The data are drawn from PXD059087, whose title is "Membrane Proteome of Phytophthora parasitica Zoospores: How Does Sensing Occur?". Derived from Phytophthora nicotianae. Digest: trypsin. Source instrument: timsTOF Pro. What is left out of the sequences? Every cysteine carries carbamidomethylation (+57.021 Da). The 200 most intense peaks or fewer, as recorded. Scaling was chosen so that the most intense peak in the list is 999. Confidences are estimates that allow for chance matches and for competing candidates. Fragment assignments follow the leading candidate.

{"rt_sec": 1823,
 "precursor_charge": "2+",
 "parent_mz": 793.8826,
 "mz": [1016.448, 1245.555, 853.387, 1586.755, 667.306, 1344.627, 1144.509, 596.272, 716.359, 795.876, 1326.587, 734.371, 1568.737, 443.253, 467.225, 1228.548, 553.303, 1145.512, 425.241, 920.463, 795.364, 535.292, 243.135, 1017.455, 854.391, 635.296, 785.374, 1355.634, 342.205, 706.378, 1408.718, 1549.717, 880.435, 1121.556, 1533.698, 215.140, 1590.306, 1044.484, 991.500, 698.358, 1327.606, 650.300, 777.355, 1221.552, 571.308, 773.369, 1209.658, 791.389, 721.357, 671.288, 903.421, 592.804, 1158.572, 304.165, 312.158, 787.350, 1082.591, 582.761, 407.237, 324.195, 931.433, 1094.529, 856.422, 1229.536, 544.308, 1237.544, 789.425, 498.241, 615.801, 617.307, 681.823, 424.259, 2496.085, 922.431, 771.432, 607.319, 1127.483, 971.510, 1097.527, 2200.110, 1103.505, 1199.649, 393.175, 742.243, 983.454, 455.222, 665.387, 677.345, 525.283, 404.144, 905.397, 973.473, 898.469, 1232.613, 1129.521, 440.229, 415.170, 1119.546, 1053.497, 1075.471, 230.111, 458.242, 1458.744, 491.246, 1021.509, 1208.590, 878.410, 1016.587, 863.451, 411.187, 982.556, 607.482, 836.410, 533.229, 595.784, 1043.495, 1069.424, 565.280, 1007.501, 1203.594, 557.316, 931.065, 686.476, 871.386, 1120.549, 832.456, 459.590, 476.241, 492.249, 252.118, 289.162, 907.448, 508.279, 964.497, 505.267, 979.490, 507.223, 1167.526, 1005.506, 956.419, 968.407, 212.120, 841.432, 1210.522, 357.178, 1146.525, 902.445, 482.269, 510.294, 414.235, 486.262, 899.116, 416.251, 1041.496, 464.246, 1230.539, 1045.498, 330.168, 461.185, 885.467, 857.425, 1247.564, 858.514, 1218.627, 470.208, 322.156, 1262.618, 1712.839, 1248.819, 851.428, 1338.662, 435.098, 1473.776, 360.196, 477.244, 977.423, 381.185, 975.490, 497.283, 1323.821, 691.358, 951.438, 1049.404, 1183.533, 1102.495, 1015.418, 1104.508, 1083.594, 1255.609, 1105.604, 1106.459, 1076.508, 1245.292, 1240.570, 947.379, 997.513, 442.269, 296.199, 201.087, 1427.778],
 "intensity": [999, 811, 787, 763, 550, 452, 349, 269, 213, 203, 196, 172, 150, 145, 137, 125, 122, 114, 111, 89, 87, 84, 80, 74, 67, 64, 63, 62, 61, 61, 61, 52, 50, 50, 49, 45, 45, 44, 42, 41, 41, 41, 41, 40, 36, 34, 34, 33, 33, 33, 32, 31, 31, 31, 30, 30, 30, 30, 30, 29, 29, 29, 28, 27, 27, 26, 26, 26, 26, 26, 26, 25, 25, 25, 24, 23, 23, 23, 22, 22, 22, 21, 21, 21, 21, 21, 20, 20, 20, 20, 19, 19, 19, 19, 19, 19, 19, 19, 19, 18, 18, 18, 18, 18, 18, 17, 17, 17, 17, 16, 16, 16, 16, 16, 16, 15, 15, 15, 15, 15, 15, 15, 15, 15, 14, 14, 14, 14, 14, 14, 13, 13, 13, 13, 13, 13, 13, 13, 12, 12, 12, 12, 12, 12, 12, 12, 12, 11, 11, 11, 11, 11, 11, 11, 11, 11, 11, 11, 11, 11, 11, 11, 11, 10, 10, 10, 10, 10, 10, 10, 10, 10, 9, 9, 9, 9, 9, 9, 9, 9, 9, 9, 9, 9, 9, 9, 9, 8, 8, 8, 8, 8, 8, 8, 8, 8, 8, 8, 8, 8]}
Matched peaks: y_2 +ER = 304.165, y_3 +Y = 467.225, y_4 +E = 596.272, y_5 +A = 667.306, y_6 +W = 853.387, y_7 +Y = 1016.448, y_8 +Q = 1144.509, y_9 +T = 1245.555, y_10 +V = 1344.627, b_2 +EI = 243.135, b_3 +V = 342.205, b_4 +T = 443.253, b_5 +Q = 571.308, b_6 +Y = 734.371, b_7 +W = 920.463, b_8 +A = 991.500, y_8-NH3 = 1127.483, y_9-NH3 = 1228.548, b_3-H2O = 324.195, b_4-H2O = 425.241, b_5-H2O = 553.303, b_6-H2O = 716.359, b_7-H2O = 902.445, b_7-NH3 = 903.421, b_8-H2O = 973.473, b_9-NH3 = 1103.505, a_2 = 215.140, a_6 = 706.378, p-NH3(2+) = 785.374, p = 1586.755, internal AE = 201.087, internal TQY = 393.175, internal IVTQ = 442.269, internal VTQY = 492.249, y_6 13C = 854.391, y_7 13C = 1017.455, b_9-NH3 13C = 1104.508, y_8 13C = 1145.512, y_8 13C2 = 1146.525
First choice: EIVTQYWAEYER
Confidence in the match: 99%
Could also be: none close
PTMs: none
Theoretical neutral mass: 1585.7413 Da
Precursor error: +5.9 ppm
Share of listed intensity explained: 65%
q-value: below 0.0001
Protein: t-SNARE coiled-coil homology domain-containing protein (AM587_10007779, A0A0W8D186)
Protein positions: 117-128
Organism: Phytophthora nicotianae
Measured neutral mass: 1585.751 Da
Residues the ladder does not order: E1-I2, E11-R12